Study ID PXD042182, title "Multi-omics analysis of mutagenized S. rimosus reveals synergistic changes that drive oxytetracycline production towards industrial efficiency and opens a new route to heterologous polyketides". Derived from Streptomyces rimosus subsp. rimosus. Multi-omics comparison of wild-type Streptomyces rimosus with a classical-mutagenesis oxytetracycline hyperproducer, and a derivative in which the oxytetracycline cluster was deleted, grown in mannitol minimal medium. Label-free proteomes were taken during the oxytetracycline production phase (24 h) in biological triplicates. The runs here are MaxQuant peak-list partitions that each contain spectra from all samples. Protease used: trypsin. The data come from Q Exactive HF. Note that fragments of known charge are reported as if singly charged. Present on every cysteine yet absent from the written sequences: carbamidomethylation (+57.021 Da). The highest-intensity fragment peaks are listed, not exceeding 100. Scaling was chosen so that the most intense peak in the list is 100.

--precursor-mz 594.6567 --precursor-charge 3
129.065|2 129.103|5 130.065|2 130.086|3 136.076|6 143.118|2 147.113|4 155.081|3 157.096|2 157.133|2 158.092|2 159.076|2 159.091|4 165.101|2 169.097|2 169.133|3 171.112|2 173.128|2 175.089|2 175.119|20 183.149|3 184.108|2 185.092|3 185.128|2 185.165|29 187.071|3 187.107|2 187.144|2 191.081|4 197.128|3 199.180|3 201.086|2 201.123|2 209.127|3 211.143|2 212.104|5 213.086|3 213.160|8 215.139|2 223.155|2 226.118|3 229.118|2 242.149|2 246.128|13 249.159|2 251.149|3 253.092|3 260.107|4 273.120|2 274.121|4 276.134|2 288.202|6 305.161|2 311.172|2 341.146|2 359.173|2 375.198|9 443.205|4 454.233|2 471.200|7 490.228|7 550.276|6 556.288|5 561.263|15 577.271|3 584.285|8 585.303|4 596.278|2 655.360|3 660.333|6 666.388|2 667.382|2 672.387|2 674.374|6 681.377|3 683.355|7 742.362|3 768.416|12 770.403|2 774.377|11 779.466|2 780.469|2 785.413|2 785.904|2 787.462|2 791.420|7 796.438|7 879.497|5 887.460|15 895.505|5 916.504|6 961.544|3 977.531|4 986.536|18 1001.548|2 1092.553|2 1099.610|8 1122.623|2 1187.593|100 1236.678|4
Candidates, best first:
#1 VIAFDHLVLNVADAER: very strong
PTMs: none
Elemental formula: C80H128N22O24
Precursor error: +0.6 ppm
Bond coverage: 11 of 15
Residues the ladder does not order: V1-I2, A3-D5, A14-E15
Fragment matches:
158.092 → y1-NH3
175.119 → y1
185.165 → a2
213.160 → b2
375.198 → y3
471.200 → internal-AFDH
490.228 → y4
561.263 → y5
655.360 → a6
660.333 → y6
683.355 → b6
774.377 → y7
785.413 → y14++
796.438 → b7
887.460 → y8
895.505 → b8
986.536 → y9
1099.610 → y10
1122.623 → b10
1236.678 → y11